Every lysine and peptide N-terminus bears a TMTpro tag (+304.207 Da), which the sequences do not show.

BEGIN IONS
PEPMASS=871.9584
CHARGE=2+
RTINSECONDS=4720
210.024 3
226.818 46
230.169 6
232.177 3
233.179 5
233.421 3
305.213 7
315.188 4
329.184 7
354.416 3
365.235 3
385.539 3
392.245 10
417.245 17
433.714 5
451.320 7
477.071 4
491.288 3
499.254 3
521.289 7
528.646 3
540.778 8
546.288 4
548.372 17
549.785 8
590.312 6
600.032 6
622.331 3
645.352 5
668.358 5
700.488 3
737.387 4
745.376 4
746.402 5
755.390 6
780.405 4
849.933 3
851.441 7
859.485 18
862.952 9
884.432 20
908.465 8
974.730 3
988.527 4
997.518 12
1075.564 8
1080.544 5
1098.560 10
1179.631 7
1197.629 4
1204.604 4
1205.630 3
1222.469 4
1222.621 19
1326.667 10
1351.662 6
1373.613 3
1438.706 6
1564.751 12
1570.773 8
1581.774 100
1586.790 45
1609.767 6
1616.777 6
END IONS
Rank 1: SEFSELTVELER
ID confidence: secure, 99%
Modifications: only the fixed ones; Molecular formula: C70[13C]7H124N16[15N]2O27; Calculated monoisotopic mass: 1741.9059 Da; Precursor mass error: -2.1 ppm; Matched intensity: 35%; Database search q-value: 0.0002; Species: Bdellovibrio bacteriovorus; Order not shown by the fragments: L10-R12
Peaks accounted for:
m/z 884.432: b5
m/z 1222.621: y10
m/z 859.485: y7
m/z 417.245: y3
m/z 997.518: b6
m/z 392.245: b1
m/z 1326.667: b9
m/z 1098.560: b7
m/z 862.952: precursor-H2O²⁺
m/z 1075.564: y9
m/z 305.213: intact tag
m/z 521.289: b2
m/z 1179.631: b8-H2O
m/z 1351.662: y11
m/z 755.390: b4
m/z 746.402: y6
m/z 645.352: y5
m/z 1080.544: b7-H2O
m/z 668.358: b3
m/z 546.288: y4
m/z 1197.629: b8
m/z 1204.604: y10-H2O
m/z 737.387: b4-H2O
m/z 988.527: y8

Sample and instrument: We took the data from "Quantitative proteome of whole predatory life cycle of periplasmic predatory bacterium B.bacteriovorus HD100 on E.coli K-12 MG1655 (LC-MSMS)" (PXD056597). The sample under study is from Bdellovibrio bacteriovorus HD100. Sample details: strain: HD100 and K-12 MG1655; material: cell pellet; genotype: wild type; medium: Ca/HEPES buffer. Digestion enzyme: trypsin. Instrument used: Orbitrap Fusion Lumos.